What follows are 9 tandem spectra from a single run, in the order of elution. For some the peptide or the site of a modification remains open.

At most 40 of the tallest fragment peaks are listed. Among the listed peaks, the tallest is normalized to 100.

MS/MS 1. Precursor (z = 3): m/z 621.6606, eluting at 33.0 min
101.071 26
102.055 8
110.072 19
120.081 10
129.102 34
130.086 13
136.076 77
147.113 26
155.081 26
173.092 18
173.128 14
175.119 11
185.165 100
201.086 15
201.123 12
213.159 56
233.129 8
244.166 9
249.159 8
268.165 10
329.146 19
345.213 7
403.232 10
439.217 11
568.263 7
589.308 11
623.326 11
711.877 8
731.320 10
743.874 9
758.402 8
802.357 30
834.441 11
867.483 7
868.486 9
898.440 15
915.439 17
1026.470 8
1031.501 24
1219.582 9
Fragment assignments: 101.071: imm(Q), 102.055: imm(E), 110.072: imm(H), 129.102: y1-H2O, 130.086: y1-NH3, 136.076: imm(Y), 147.113: y1, 155.081: int PG, 185.165: a2, 213.159: b2, 268.165: int PGL, 589.308: int PGLPSH, 711.877: y13-CH4SO++, 743.874: y13++, 834.441: y7-CH4SO, 898.440: y7, 1219.582: y10
Hits:
  VIYPGLPSHPQHELM(+15.99)K picked at isotope +1 (0.80)

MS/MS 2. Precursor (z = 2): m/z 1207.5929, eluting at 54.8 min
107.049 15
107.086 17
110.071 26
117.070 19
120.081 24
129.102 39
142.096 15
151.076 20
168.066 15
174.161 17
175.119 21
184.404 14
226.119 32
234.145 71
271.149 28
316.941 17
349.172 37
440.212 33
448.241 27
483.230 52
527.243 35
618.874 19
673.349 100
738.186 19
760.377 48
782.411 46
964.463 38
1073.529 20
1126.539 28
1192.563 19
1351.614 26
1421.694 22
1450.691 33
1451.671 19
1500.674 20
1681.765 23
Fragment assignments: 120.081: imm(F), 129.102: y1-H2O, 226.119: int PQ, 234.145: y2, 271.149: b2, 349.172: y3, 440.212: int PQVD, 448.241: y4, 483.230: b4, 527.243: int PQVDS, 673.349: y6, 760.377: y7, 782.411: b7, 964.463: y9, 1073.529: b9, 1351.614: b11, 1450.691: b12, 1451.671: y13-H2O
Hits:
  NRPDSVIYQYN(+0.98)VGFSPQVDSK (0.70)
  NRPDSVIYQYNVGFSPQVDSK picked at isotope +1 (0.15)

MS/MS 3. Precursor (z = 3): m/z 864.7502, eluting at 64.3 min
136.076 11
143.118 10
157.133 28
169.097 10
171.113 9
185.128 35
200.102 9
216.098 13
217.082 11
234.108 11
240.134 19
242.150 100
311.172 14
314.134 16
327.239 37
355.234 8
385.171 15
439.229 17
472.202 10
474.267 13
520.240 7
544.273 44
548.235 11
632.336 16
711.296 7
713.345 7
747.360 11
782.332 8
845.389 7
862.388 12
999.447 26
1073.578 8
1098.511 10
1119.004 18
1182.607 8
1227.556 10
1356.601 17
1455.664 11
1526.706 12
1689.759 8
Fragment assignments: 136.076: imm(Y), 143.118: int LG-CO, 157.133: a2, 171.113: int LG, 185.128: b2, 217.082: int TD, 242.150: b3, 314.134: int PTD, 327.239: a4, 355.234: b4, 385.171: int PTDA, 474.267: y4, 548.235: int PTDAY, 632.336: y6, 711.296: int PTDAYY, 747.360: y7, 845.389: y15++, 862.388: y8, 999.447: y9, 1098.511: y10, 1119.004: y20++, 1227.556: y11, 1356.601: y12, 1455.664: y13, 1526.706: y14, 1689.759: y15
Hits:
  ALGLPTDAYYAVEEVHDDGTPTTR picked at isotope +1 (0.99)

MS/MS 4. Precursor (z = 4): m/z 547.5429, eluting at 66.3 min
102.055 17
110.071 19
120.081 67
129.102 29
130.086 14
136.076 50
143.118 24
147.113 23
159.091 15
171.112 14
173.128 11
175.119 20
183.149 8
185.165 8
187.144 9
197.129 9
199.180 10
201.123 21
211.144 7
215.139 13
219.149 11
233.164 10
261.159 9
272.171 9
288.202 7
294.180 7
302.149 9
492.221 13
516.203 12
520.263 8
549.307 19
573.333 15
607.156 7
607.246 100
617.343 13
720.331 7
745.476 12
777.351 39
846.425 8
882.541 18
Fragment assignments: 102.055: imm(E), 110.071: imm(H), 129.102: y1-H2O, 130.086: y1-NH3, 136.076: imm(Y), 143.118: int LG-CO, 147.113: y1, 171.112: int LG, 187.144: int LT-CO, 197.129: int LT-H2O, 215.139: int LT, 492.221: b4, 607.246: b5, 720.331: b6, 745.476: y7, 777.351: b7, 882.541: y8
Hits:
  RYGDDLGLEDAVHTAVLTLK picked at isotope +1 (0.90)

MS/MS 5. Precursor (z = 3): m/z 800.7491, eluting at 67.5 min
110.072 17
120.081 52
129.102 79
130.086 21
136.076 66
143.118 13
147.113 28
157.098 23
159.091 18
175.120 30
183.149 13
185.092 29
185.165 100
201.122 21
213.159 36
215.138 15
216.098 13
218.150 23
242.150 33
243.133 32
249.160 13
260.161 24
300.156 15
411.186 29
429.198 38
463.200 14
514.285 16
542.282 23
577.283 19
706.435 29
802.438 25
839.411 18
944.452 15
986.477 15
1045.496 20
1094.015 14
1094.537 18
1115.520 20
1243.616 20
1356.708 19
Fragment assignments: 120.081: imm(F), 129.102: y1-H2O, 130.086: y1-NH3, 136.076: imm(Y), 147.113: y1, 157.098: int PS-CO, 185.092: int PS, 185.165: a2, 201.122: y2-NH3, 213.159: b2, 215.138: int TI, 218.150: y2, 577.283: y5, 839.411: y7, 986.477: y8, 1045.496: y18++, 1115.520: y9, 1243.616: y10, 1356.708: y11
Hits:
  VLPSSETDTIIKEFYVTEEAK picked at isotope +1 (0.99)

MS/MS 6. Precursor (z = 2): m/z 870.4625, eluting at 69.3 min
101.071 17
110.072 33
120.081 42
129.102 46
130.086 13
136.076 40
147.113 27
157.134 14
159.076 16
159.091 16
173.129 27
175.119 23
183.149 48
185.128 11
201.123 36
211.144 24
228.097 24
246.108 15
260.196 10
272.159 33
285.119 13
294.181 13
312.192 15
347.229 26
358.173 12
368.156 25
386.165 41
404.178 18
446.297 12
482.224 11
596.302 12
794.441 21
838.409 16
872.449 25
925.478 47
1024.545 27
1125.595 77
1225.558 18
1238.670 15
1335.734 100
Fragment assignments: 120.081: imm(F), 129.102: y1-H2O, 130.086: y1-NH3, 147.113: y1, 159.076: b2, 173.129: int TV-CO, 183.149: int PI-CO, 201.123: int TV, 211.144: int PI, 228.097: b3-H2O, 246.108: b3, 260.196: y2, 285.119: b4-H2O, 294.181: int TPI-H2O, 312.192: int TPI, 347.229: y3, 386.165: b5-H2O, 404.178: b5, 446.297: y4, 596.302: b7-H2O, 794.441: y7, 925.478: y8, 1024.545: y9, 1125.595: y10, 1238.670: y11, 1335.734: y12
Hits:
  GTSGTPITVMSNFVSLK picked at isotope +1 (0.99)

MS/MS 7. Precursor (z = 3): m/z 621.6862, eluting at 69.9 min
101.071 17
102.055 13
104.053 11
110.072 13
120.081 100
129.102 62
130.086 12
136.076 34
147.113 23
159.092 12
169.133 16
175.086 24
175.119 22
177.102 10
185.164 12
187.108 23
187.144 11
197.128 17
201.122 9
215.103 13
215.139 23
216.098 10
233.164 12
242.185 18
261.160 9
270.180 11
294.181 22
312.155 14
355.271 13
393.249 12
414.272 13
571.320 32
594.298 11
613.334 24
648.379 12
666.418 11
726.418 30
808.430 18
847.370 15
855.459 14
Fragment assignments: 101.071: imm(Q), 102.055: imm(E), 120.081: imm(F), 129.102: y1-H2O, 130.086: y1-NH3, 136.076: imm(Y), 147.113: y1, 169.133: b3-H2O++, 187.108: int VD-CO, 197.128: y3++, 215.103: int VD, 242.185: b2, 294.181: y2, 312.155: int PVD, 355.271: b3, 393.249: y3, 613.334: y5, 666.418: b6, 726.418: y6, 855.459: y7
Hits:
  LKLPVDVNQELGYVFK picked at isotope +1 (0.95)

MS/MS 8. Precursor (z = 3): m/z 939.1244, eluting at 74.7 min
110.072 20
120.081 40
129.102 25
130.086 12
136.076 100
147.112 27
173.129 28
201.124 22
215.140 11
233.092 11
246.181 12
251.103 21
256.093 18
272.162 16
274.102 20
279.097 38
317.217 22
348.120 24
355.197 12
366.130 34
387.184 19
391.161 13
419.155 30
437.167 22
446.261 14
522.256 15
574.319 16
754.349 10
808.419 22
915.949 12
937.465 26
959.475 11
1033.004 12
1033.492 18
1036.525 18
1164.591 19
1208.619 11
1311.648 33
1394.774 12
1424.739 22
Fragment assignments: 110.072: imm(H), 120.081: imm(F), 129.102: y1-H2O, 130.086: y1-NH3, 136.076: imm(Y), 147.112: y1, 173.129: int TV-CO, 201.124: int TV, 215.140: int LT, 246.181: y2, 251.103: a2, 256.093: int DSA-H2O, 272.162: int SAL, 274.102: int DSA, 279.097: b2, 317.217: y3, 348.120: b3-H2O, 366.130: b3, 387.184: int DSAL, 419.155: b4-H2O, 437.167: b4, 446.261: y4, 574.319: y5, 808.419: y7, 915.949: y16++, 937.465: y8, 959.475: y17++, 1033.004: y18++, 1036.525: y9, 1164.591: y10, 1311.648: y11, 1424.739: y12
Hits:
  YDSALTVFSPDGHLFQVEYAQEAVK picked at isotope +1 (0.99)

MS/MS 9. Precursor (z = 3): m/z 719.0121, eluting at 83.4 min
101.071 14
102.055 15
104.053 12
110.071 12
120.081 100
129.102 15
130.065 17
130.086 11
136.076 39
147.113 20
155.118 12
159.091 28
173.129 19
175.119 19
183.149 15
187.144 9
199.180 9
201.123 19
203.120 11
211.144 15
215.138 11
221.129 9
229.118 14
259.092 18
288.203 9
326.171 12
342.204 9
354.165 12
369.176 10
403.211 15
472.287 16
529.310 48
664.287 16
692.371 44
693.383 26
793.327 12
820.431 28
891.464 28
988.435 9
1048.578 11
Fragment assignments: 101.071: imm(Q), 102.055: a1, 120.081: imm(F), 136.076: imm(Y), 159.091: imm(W), 173.129: int SL-CO, 175.119: y1, 201.123: int SL, 229.118: int LD, 259.092: b2, 288.203: y2, 342.204: int LLD, 354.165: b3-H2O, 472.287: y4, 529.310: y5, 692.371: y6, 820.431: y7, 891.464: y8
Hits:
  EELLDWSDFQAQYGPSLR picked at isotope +1 (0.98)

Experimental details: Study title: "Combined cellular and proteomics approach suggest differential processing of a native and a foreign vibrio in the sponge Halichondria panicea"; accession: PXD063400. Species: Halichondria panicea. Sample details: material: dissociated sponge cells. Proteolysis was carried out with trypsin. Data were collected with HCD fragmentation on Q Exactive Plus.